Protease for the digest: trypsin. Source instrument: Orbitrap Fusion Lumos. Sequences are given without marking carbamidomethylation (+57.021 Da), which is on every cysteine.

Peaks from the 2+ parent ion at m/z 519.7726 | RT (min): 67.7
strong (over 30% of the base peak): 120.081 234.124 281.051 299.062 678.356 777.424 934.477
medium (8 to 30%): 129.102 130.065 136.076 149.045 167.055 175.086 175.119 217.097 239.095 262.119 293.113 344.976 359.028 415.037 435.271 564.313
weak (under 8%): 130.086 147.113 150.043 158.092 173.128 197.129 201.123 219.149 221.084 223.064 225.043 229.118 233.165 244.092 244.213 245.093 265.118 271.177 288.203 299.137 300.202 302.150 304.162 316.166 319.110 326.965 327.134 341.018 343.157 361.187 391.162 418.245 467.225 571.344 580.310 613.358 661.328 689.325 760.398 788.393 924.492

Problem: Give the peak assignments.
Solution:
* 175.12 = y_1 +R
* 288.20 = y_2 +I
* 435.27 = y_3 +F
* 564.31 = y_4 +E
* 678.36 = y_5 +N
* 777.42 = y_6 +V
* 924.49 = y_7 +F
* 262.12 = b_2 +NF
* 361.19 = b_3 +V
* 158.09 = y_1-17
* 271.18 = y_2-17
* 418.25 = y_3-17
* 661.33 = y_5-17
* 760.40 = y_6-17
* 245.09 = b_2-17
* 234.12 = a_2
* 244.09 = internal NE
* 391.16 = internal NEF
* 120.08 = immonium F

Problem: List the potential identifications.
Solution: NFVNEFIR
Probability correct: 0.99

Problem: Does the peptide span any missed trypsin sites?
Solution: No site was missed.

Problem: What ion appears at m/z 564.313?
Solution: m/z: 564.313 | Ion: y_4 | Description: the last 4 residues (EFIR), charge 1+